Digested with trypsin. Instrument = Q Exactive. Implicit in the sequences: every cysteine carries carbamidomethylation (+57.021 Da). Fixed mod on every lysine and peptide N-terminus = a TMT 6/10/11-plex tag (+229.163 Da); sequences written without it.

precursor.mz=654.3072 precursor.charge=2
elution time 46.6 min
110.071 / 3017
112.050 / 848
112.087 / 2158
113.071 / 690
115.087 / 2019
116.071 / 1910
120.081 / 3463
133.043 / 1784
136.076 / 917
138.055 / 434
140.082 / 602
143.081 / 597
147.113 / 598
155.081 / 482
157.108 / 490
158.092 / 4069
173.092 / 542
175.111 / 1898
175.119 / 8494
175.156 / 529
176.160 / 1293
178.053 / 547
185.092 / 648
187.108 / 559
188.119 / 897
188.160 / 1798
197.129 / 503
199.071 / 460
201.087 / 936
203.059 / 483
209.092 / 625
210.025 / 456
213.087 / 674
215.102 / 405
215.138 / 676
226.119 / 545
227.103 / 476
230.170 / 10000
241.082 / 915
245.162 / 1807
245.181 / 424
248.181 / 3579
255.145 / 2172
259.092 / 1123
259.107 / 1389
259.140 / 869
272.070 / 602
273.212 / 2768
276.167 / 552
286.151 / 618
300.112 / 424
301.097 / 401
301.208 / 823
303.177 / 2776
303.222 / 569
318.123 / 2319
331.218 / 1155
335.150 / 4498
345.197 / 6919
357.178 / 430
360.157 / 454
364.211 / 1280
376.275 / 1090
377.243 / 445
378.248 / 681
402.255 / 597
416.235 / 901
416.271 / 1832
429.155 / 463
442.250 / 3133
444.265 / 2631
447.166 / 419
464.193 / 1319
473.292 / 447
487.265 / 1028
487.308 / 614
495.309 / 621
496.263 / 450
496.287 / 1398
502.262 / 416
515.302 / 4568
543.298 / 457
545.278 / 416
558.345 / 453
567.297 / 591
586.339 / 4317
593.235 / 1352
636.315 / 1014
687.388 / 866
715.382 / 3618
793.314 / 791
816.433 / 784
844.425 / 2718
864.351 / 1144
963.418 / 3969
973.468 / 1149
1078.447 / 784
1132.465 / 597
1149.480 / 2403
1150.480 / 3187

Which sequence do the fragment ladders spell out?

From precursor m/z 654.3072 and charge 2+, the neutral mass comes to 1306.600 Da.

y series | from C-terminus | start H2O + H+ (19.018):
y1 175.119: +156.101 = R
y2 335.150: +160.031 = C(+57.02)
y3 464.193: +129.043 = E
y4 593.235: +129.042 = E
y6 793.314: +200.079 = possibly A + E (order not shown)
y7 864.351: +71.037 = A
y8 963.418: +99.067 = V
Last y -> MH+ (whole peptide): 344.19 = D with the terminal +229.16

b ions read from the N-terminal end; the starting point is a proton (1.007):
b1 345.197: +344.190 = D with the terminal +229.16
b2 444.265: +99.068 = V
b3 515.302: +71.037 = A
b4 586.339: +71.037 = A
b5 715.382: +129.043 = E
b6 844.425: +129.043 = E
b7 973.468: +129.043 = E
From the last b ion to the whole peptide (MH+, less water): 316.13 = possibly C(+57.02) + R (order not shown)

The matched peptide reads DVAAEEECR and has a calculated mass of 1306.603 Da.

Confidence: 0.99
Ions assigned: Imm-R-NH3 112.087, Imm-C(cam) 133.043, y1-H2O 157.108, y1-NH3 158.092, y1 175.119, intact tag 230.170, y2-NH3 318.123, y2 335.150, b1 345.197, a2 416.271, b2 444.265, y3-NH3 447.166, y3 464.193, a3 487.308, b3 515.302, a4 558.345, b4 586.339, y4 593.235, a5 687.388, b5 715.382, y6 793.314, a6 816.433, b6 844.425, y7 864.351, y8 963.418, b7 973.468